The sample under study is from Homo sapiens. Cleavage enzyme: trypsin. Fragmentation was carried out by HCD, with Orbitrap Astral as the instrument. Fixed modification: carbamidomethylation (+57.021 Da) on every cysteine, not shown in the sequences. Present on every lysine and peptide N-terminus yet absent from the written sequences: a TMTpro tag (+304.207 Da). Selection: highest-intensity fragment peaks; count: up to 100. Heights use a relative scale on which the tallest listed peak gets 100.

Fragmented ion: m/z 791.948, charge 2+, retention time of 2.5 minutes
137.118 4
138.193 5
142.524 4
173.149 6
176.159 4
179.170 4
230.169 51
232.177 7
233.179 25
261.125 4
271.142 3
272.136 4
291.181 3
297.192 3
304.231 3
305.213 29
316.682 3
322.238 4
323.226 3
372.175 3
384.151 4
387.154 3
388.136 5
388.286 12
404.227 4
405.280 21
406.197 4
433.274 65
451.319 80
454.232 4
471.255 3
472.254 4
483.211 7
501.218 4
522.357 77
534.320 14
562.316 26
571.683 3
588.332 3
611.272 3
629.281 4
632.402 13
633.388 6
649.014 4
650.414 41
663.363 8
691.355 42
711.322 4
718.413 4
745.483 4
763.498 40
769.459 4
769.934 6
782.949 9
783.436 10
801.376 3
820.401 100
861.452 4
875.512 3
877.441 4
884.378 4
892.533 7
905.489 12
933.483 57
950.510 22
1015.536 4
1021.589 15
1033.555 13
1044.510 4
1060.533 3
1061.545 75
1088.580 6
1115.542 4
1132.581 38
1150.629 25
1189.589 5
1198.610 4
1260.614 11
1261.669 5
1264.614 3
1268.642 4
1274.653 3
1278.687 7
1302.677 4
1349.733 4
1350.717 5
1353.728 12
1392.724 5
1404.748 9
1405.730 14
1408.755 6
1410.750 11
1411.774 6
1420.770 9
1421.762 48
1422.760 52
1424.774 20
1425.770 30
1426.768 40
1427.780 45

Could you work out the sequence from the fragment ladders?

Neutral precursor mass: 1581.881 Da, from m/z 791.948 at charge 2+.

Start at 19.018 (water plus a proton) and follow the y series from the C-terminus:
y1 451.319: +432.301 = K(+304.21)
y2 522.357: +71.038 = A
y3 650.414: +128.057 = Q
y4 763.498: +113.084 = L/I
y5 892.533: +129.035 = E
y6 1021.589: +129.056 = E
y7 1150.629: +129.040 = E
From the last y ion to the intact peptide (MH+): 432.26 = Q with the terminal +304.21

b ladder (N-terminus first), start = proton (1.007):
b1 433.274: +432.267 = Q with the terminal +304.21
b2 562.316: +129.042 = E
b3 691.355: +129.039 = E
b4 820.401: +129.046 = E
b5 933.483: +113.082 = L/I
b6 1061.545: +128.062 = Q
b7 1132.581: +71.036 = A
From the final b ion to the full peptide (MH+, water subtracted): 432.30 = K(+304.21)

The peptide assignment is QEEELQAK, for which the calculated mass is 1581.886 Da. Caveat: nothing in these steps tells L from I.

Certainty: 99%
Marked peaks: intact tag (305.21), int. EEL (372.18), int. EEE (388.14), a1 (405.28), b1 (433.27), y1 (451.32), int. EEEL (501.22), y2 (522.36), a2 (534.32), b2 (562.32), y3-H2O (632.40), y3-NH3 (633.39), y3 (650.41), a3 (663.36), b3 (691.36), y4 (763.50), prec-H2O 2+ (782.95), prec-NH3 2+ (783.44), b4 (820.40), y5-NH3 (875.51), y5 (892.53), a5 (905.49), b5 (933.48), y6 (1021.59), a6 (1033.56), b6-NH3 (1044.51), b6 (1061.55), b7-NH3 (1115.54), b7 (1132.58), y7 (1150.63)